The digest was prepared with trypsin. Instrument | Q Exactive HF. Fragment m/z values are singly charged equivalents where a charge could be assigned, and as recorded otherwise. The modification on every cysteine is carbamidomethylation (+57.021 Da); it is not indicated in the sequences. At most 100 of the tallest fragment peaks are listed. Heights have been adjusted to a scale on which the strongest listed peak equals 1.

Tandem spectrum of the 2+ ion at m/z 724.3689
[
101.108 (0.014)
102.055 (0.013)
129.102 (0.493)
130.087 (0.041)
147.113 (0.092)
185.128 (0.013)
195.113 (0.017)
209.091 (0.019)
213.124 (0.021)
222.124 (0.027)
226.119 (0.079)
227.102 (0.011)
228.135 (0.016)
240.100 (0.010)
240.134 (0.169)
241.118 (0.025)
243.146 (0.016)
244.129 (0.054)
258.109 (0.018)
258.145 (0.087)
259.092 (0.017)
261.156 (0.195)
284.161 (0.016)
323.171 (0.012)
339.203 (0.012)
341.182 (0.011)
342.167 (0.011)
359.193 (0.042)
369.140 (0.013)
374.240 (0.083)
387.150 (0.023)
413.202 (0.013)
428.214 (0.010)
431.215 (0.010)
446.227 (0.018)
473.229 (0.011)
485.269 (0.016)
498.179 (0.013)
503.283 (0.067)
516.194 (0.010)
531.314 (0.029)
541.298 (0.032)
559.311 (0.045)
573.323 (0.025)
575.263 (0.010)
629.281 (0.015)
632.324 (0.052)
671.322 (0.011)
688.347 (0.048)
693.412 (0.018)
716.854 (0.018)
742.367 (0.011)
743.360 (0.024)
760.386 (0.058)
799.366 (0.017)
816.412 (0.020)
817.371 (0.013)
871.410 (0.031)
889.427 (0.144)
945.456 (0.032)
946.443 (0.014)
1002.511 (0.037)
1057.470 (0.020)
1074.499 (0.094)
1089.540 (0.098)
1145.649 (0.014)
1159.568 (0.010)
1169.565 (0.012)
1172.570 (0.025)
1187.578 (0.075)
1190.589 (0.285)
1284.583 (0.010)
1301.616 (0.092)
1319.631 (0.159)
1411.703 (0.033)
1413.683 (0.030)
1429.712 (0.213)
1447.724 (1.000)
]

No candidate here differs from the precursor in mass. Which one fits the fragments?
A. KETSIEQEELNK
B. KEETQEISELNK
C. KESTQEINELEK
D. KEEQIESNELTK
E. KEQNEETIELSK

KETSIEQEELNK, listed as A.

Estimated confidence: 99%
What each peak is: 101.108 is a1, 102.055 is imm(E), 129.102 is y1-H2O, 130.087 is y1-NH3, 147.113 is y1, 228.135 is int. LN, 240.100 is int. EQ-H2O, 240.134 is b2-H2O, 241.118 is b2-NH3, 243.146 is y2-H2O, 244.129 is y2-NH3, 258.109 is int. EQ, 258.145 is b2, 259.092 is int. EE, 261.156 is y2, 341.182 is b3-H2O, 342.167 is b3-NH3, 359.193 is b3, 369.140 is int. EQE-H2O, 374.240 is y3, 387.150 is int. EQE, 428.214 is b4-H2O, 431.215 is int. ETSI, 446.227 is b4, 473.229 is b8 2+, 485.269 is y4-H2O, 503.283 is y4, 516.194 is int. EQEE, 531.314 is a5, 541.298 is b5-H2O, 559.311 is b5, 632.324 is y5, 671.322 is b6-NH3, 688.347 is b6, 742.367 is y6-H2O, 743.360 is y6-NH3, 760.386 is y6, 816.412 is b7, 871.410 is y7-H2O, 889.427 is y7, 945.456 is b8, 1002.511 is y8, 1057.470 is b9-NH3, 1074.499 is b9, 1089.540 is y9, 1169.565 is b10-H2O, 1172.570 is y10-H2O, 1187.578 is b10, 1190.589 is y10, 1284.583 is b11-NH3, 1301.616 is b11, 1319.631 is y11, 1447.724 is precursor